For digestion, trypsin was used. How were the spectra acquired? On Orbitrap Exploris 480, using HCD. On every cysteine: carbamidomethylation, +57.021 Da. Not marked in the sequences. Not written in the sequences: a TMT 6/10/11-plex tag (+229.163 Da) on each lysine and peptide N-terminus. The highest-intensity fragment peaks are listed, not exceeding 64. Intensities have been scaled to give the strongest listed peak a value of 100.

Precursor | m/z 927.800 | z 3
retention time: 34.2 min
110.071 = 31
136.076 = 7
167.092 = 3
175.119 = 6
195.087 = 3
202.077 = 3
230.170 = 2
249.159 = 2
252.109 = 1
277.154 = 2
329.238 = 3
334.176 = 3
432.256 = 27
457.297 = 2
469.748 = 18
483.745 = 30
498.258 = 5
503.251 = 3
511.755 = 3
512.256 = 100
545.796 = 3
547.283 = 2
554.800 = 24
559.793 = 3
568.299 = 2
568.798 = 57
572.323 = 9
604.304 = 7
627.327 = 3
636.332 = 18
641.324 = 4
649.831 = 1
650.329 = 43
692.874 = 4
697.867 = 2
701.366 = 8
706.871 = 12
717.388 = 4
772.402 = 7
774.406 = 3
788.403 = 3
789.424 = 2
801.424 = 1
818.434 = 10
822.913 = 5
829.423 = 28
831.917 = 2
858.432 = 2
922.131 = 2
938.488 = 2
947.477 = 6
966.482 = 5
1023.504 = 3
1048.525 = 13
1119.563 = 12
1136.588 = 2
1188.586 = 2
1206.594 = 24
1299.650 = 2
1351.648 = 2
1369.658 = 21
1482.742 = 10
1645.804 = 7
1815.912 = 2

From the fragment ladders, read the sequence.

The precursor m/z of 927.800 at charge 3+ translates to a neutral mass of 2780.378 Da.

y ions, from the C-terminus, starting at water plus a proton (19.018):
y1 175.119: +156.101 = R
y? 432.256: +257.137 = a gap, perhaps R + T
y? 547.283: +115.027 = D
y? 604.304: +57.021 = G
y? 717.388: +113.084 = L/I
y? 818.434: +101.046 = T
y? 947.477: +129.043 = E
y? 1048.525: +101.048 = T
y? 1119.563: +71.038 = A
y? 1206.594: +87.031 = S
y? 1369.658: +163.064 = Y
y? 1482.742: +113.084 = L/I
y? 1645.804: +163.062 = Y
y? 1815.912: +170.108 = a gap, perhaps A + V, or G + L/I
Delta mass, final y ion to intact peptide (MH+): 965.47 = an unresolved gap

Here is the b series, read from the N-terminus and starting from a proton (1.007):
b1 329.238: +328.231 = V with the terminal +229.16
b2 457.297: +128.059 = Q
b3 572.323: +115.026 = D
b4 701.366: +129.043 = E
b5 772.402: +71.036 = A
b6 829.423: +57.021 = G
b7 966.482: +137.059 = H
b8 1023.504: +57.022 = G
b9 1136.588: +113.084 = L/I
b10 1299.650: +163.062 = Y

These steps get as far as VQDEAGHGLYLYSATETLGD[257.137]R, leaving the gaps open. Any L could be I.

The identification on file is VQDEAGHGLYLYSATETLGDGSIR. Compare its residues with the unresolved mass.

257.137 = GSI (calculated 257.138)
Peptide mass: 2780.382 Da (calculated).

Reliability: very strong
Interpreted peaks: immonium H (110.07) | immonium Y (136.08) | internal GH-CO (167.09) | y1 (175.12) | internal GH (195.09) | whole tag (230.17) | internal LY-CO (249.16) | internal GHG (252.11) | internal LY (277.15) | b1 (329.24) | internal GLY (334.18) | y4 (432.26) | b2 (457.30) | b7^2 (483.75) | b8-H2O^2 (503.25) | b8^2 (512.26) | y5 (547.28) | b9-H2O^2 (559.79) | b9^2 (568.80) | b3 (572.32) | y6 (604.30) | b10-H2O^2 (641.32) | b10^2 (650.33) | b11-H2O^2 (697.87) | b4 (701.37) | b11^2 (706.87) | y7 (717.39) | b5 (772.40) | b12^2 (788.40) | a6 (801.42) | y8 (818.43) | b13-H2O^2 (822.91) | b6 (829.42) | b13^2 (831.92) | b14-H2O^2 (858.43) | precursor-NH3^3 (922.13) | a7 (938.49) | y9 (947.48) | b7 (966.48) | b8 (1023.50) | y10 (1048.53) | y11 (1119.56) | b9 (1136.59) | y12-H2O (1188.59) | y12 (1206.59) | b10 (1299.65) | y13-H2O (1351.65) | y13 (1369.66) | y14 (1482.74) | y15 (1645.80) | y17 (1815.91)